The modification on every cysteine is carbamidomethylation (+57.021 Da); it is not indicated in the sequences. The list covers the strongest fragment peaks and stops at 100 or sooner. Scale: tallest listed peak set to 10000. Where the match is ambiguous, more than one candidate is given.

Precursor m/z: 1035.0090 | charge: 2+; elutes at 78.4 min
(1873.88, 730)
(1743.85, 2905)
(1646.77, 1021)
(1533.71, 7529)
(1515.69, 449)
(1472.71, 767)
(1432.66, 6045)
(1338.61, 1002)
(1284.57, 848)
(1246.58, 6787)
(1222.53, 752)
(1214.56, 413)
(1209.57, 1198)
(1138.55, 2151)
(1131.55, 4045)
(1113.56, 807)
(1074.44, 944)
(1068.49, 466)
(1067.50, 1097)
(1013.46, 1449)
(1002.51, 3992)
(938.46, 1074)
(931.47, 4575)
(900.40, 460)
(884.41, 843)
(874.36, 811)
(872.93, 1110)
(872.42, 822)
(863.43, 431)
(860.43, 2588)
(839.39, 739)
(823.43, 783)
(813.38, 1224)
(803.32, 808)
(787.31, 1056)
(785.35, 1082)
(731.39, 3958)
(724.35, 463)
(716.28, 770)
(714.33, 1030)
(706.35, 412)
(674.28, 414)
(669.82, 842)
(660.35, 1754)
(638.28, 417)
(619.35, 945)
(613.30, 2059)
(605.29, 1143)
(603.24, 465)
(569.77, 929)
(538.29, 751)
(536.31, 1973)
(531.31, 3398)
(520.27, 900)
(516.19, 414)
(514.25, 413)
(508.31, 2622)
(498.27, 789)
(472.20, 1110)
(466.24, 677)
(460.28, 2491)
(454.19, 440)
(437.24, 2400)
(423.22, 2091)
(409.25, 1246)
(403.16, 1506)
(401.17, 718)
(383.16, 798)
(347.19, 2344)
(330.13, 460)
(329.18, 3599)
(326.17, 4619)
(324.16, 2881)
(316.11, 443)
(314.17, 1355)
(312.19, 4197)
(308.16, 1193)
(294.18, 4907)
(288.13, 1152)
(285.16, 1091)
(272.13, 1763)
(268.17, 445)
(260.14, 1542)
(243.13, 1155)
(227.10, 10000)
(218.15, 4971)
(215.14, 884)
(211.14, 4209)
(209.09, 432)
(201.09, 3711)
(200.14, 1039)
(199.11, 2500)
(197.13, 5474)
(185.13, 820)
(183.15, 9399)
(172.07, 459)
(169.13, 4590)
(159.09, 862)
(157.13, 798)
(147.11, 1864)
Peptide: VPEPITWDEAAEAEALEAK, probability 0.99
PTMs: none
Chemical formula: C92H141N21O33
Calculated monoisotopic mass: 2068.0001 Da
Precursor error: +1.6 ppm
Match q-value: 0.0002
Neutral mass: 2068.003 Da
Annotated peaks: 147.11 is y1, 157.13 is internal AL-CO, 159.09 is immonium W, 169.13 is a2, 183.15 is internal PI-CO, 185.13 is internal AL, 197.13 is b2, 199.11 is internal PE-CO, 200.14 is y2-H2O, 201.09 is internal EA, 209.09 is internal PE-H2O, 211.14 is internal PI, 215.14 is internal IT, 218.15 is y2, 227.10 is internal PE, 243.13 is internal LE, 260.14 is internal TW-CO, 272.13 is internal EAA, 288.13 is internal TW, 294.18 is internal PIT-H2O, 308.16 is b3-H2O, 312.19 is internal PIT, 314.17 is internal EAL, 316.11 is internal DEA, 324.16 is internal PEP, 326.17 is b3, 329.18 is y3-H2O, 330.13 is internal EAE, 347.19 is y3, 401.17 is internal EAAE, 403.16 is internal TWD, 423.22 is b4, 437.24 is internal PEPI, 460.28 is y4, 466.24 is y9^2, 498.27 is internal PITW, 508.31 is a5, 531.31 is y5, 536.31 is b5, 538.29 is internal PEPIT, 613.30 is internal PITWD, 619.35 is b6-H2O, 660.35 is y6, 731.39 is y7, 823.43 is b7, 860.43 is y8, 872.42 is y16^2, 872.93 is y16^2+i, 931.47 is y9, 938.46 is b8, 1002.51 is y10, 1067.50 is b9, 1131.55 is y11, 1138.55 is b10, 1209.57 is b11, 1246.58 is y12, 1338.61 is b12, 1432.66 is y13, 1515.69 is y14-H2O, 1533.71 is y14, 1743.85 is y16

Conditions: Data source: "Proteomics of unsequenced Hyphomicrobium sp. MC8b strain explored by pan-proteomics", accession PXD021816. The material is from Hyphomicrobium sp. MC8b. The peptides result from digestion with trypsin. The peptides were measured on Q Exactive HF.